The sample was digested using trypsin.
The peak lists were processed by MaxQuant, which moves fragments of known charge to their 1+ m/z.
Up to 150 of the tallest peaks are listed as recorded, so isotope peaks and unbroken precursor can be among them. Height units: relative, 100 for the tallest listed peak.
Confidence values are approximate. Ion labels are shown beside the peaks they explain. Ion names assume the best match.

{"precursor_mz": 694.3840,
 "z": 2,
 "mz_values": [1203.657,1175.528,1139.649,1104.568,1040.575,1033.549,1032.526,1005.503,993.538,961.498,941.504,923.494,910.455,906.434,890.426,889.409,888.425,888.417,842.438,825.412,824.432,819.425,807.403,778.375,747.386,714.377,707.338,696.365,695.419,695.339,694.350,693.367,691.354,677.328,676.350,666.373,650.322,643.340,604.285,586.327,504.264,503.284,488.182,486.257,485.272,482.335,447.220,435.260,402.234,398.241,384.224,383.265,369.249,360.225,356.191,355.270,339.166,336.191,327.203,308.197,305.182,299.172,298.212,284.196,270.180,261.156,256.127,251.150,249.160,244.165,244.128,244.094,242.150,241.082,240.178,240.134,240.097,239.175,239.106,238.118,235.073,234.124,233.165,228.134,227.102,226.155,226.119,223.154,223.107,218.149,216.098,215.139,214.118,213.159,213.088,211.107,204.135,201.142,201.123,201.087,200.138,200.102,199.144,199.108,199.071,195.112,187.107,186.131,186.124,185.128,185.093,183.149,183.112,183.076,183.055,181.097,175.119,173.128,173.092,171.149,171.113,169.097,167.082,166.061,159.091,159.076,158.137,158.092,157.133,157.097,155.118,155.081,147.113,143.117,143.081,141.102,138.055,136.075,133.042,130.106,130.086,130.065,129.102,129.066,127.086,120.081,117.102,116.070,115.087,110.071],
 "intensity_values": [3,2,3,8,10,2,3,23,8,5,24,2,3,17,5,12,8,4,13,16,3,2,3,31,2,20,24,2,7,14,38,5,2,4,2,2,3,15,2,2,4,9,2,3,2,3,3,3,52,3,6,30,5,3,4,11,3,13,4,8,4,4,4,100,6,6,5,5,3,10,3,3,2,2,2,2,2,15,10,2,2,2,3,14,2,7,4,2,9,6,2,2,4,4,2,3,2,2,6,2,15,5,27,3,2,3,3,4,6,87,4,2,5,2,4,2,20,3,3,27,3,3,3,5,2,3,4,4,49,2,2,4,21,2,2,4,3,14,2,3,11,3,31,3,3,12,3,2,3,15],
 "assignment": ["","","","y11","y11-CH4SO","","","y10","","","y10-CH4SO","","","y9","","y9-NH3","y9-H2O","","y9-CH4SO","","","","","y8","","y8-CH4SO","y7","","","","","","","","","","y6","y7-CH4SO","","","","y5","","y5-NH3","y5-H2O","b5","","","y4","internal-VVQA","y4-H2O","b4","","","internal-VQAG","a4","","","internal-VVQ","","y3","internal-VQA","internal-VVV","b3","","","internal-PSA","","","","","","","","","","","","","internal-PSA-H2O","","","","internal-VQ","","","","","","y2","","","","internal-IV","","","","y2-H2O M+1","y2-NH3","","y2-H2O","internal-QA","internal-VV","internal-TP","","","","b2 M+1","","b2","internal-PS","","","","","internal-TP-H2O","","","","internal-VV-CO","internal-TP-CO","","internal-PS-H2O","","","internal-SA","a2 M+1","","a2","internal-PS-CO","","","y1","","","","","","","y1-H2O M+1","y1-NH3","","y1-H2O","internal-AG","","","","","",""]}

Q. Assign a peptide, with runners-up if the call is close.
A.
1) AIVVVQAGM(ox)TPSAK, 0.99